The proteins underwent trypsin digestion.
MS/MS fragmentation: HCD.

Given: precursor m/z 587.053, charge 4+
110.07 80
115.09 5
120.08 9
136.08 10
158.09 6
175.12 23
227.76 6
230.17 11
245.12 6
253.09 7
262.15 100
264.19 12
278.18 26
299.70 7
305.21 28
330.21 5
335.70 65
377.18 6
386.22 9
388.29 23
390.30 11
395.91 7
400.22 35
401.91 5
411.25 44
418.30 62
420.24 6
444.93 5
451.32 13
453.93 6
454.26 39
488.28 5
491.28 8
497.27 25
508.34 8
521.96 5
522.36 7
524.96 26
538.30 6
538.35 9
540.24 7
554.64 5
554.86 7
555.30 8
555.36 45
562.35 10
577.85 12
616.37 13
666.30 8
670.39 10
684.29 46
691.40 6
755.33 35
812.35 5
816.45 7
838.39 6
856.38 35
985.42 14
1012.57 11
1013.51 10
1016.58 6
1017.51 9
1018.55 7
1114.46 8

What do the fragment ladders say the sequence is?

Charge 4+ and m/z 587.053 put the neutral mass of the precursor at 2344.183 Da.

y ladder, starting at 19.018 for water plus a proton, read from the C-terminus:
y1 175.12: +156.10 = R
y2 262.15: +87.03 = S
y3 377.18: +115.03 = D
y4 540.24: +163.06 = Y
y6 684.29: +144.05 = a gap that could be G + S
y7 755.33: +71.04 = A
y8 856.38: +101.05 = T
y9 985.42: +129.04 = E
y10 1114.46: +129.04 = E
Last y ion to MH+: 1230.73 = residues not identified by this step

b fragments, read from the N-terminus, starting with one proton (1.007):
b1 418.30: +417.29 = L/I with the terminal +304.21
b2 555.36: +137.06 = H
b3 670.39: +115.03 = D

From b 670.39, y 1114.46 and the neutral mass: 561.35 = a gap that could be E + K(+304.21)

Reading, N- to C-terminus: (tmtpro)-LHD[561.35]EETA[144.05]YDSR (unresolved stretches are given as masses). L is written for L/I.

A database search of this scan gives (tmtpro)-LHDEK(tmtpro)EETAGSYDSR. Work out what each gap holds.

EK(tmtpro) weighs 561.345, for the gap of 561.35.
GS weighs 144.053, for the gap of 144.05.
The peptide's calculated mass is 2344.179 Da.

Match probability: 99%
What each peak is: 110.07 = imm(H); 136.08 = imm(Y); 158.09 = y1-NH3+; 175.12 = y1+; 245.12 = y2-NH3+; 253.09 = int(HD); 262.15 = y2+; 278.18 = b2++; 305.21 = tag ion; 335.70 = b3++; 377.18 = y3+; 390.30 = a1+; 400.22 = b4++; 411.25 = b5+++; 418.30 = b1+; 454.26 = b6+++; 497.27 = b7+++; 540.24 = y4+; 554.64 = b9+++; 555.36 = b2+; 562.35 = int(EK(tmtpro)); 616.37 = b5++; 670.39 = b3+; 684.29 = y6+; 691.40 = int(EK(tmtpro)E); 755.33 = y7+; 856.38 = y8+; 985.42 = y9+; 1114.46 = y10+